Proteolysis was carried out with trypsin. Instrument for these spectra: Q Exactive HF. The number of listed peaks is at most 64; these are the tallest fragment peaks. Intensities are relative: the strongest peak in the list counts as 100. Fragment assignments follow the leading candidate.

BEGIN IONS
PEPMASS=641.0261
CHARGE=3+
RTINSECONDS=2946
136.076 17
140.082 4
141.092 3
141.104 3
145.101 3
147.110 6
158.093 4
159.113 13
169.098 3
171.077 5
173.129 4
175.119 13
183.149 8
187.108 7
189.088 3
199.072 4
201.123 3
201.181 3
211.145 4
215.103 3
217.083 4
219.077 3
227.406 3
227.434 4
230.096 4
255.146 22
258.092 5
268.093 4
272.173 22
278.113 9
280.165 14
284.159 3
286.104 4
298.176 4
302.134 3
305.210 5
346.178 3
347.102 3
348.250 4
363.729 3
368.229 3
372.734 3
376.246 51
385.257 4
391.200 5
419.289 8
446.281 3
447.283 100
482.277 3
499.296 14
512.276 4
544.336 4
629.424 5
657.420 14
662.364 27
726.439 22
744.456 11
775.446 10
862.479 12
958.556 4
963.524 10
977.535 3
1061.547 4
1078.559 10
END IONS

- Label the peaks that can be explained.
  * 136.076 = imm Y
* 141.104 = int. AP-CO
* 158.093 = y1-NH3
* 159.113 = int. SV-CO
* 169.098 = int. AP
* 171.077 = int. TS-H2O
* 173.129 = int. LS-CO
* 175.119 = y1
* 183.149 = int. PL-CO
* 187.108 = int. SV
* 189.088 = int. TS
* 199.072 = int. DT-H2O
* 201.123 = int. LS
* 211.145 = int. PL
* 215.103 = int. VD
* 217.083 = int. DT
* 255.146 = y2-NH3
* 272.173 = y2
* 278.113 = int. YN
* 280.165 = int. PLS-H2O
* 298.176 = int. PLS
* 302.134 = int. SVD
* 348.250 = a1
* 368.229 = y3-NH3
* 376.246 = b1
* 385.257 = y3
* 391.200 = int. LYN
* 419.289 = a2
* 447.283 = b2
* 482.277 = y4-NH3
* 499.296 = y4
* 544.336 = b3
* 629.424 = a4
* 657.420 = b4
* 662.364 = y5
* 726.439 = b5-H2O
* 744.456 = b5
* 775.446 = y6
* 862.479 = y7
* 958.556 = b7
* 963.524 = y8
* 1061.547 = y9-NH3
* 1078.559 = y9

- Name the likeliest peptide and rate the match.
  1. [iTRAQ8plex]-AAPLSVDTSLYNLPR 99%

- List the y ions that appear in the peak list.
  y1, y2, y3, y4, y5, y6, y7, y8 and y9.

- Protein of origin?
  GRB2 associated binding protein 1 (GAB1, A0A452FZR2), residues 276 to 290.

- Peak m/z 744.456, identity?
  Assignment for m/z 744.456: b5, i.e. the first 5 residues (AAPLS), charge 1+.

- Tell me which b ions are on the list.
  b1, b2, b3, b4, b5 and b7.